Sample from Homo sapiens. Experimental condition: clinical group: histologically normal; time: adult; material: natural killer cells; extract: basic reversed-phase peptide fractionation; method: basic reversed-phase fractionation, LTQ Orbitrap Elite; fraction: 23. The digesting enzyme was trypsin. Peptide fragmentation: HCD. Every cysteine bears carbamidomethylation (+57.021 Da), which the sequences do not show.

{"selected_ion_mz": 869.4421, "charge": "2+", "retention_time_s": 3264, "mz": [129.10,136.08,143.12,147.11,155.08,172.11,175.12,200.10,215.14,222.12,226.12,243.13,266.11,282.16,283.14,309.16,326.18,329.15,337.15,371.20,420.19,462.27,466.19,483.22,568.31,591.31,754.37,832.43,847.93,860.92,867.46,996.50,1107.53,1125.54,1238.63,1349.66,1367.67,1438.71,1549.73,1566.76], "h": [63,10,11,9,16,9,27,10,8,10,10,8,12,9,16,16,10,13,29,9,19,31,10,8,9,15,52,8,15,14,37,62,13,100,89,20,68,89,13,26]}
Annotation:
Imm-Y	136.08
b1	172.11
y1	175.12
QA internal	200.10
EL-CO internal	215.14
EL internal	243.13
b2-H2O	282.16
b2-NH3	283.14
QAE internal	329.15
b3	371.20
y4	462.27
b4-NH3	483.22
y5	591.31
y6	754.37
precursor-NH3 2+	860.92
y7	867.46
y8	996.50
y9-H2O	1107.53
y9	1125.54
y10	1238.63
y11-H2O	1349.66
y11	1367.67
y12	1438.71
y13-NH3	1549.73
y13	1566.76
Best candidate: (+43.01)-KQAELEEIYESSIR
Match confidence: very strong
Modified residues: carbamylation on the N-terminus
Chemical formula: C74H120N20O28
Calculated monoisotopic mass: 1736.8581 Da
Species: Homo sapiens
Residues the ladder does not order: S11-I13